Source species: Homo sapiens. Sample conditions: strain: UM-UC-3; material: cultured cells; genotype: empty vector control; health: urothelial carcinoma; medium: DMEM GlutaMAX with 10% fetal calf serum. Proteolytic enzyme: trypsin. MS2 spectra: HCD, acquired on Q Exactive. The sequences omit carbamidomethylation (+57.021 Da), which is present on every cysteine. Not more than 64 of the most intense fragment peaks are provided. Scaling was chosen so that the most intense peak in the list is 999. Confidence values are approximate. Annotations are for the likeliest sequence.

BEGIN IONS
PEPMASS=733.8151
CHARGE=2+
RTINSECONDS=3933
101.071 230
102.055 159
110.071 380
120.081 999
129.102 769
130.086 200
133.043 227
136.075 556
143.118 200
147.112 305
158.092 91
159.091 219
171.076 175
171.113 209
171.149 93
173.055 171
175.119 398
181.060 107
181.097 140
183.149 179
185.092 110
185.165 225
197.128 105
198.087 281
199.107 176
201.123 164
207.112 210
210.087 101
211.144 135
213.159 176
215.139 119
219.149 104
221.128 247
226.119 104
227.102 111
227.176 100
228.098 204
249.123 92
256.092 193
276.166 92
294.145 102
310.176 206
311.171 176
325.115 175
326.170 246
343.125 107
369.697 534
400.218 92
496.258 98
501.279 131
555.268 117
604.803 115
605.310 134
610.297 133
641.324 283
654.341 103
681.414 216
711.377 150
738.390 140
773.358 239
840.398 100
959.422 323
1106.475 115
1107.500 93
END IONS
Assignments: y1 (147.112), y2 (310.176), y3 (496.258), y5 (610.297), y6 (773.358), y8 (959.422), b2 (173.055), y1-H2O (129.102), y1-NH3 (130.086), b3-H2O (256.092), b4-H2O (343.125), imm(E) (102.055), imm(F) (120.081), imm(Y) (136.075), imm(W) (159.091)
Putative peptide: DGTSFGEYGGWYK (almost certain)
Formula: C68H87N15O22 | Theoretical neutral mass: 1465.6150 Da | Intensity explained: 36% | Backbone bonds with an ion: 7 of 12 | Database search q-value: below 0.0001 | Protein: Kinesin light chain 1 (KLC1, Q07866) | Position in protein: 442-454 | Species: Homo sapiens | Order not fixed by the main ion series: D1-G2, T3-F5, G6-E7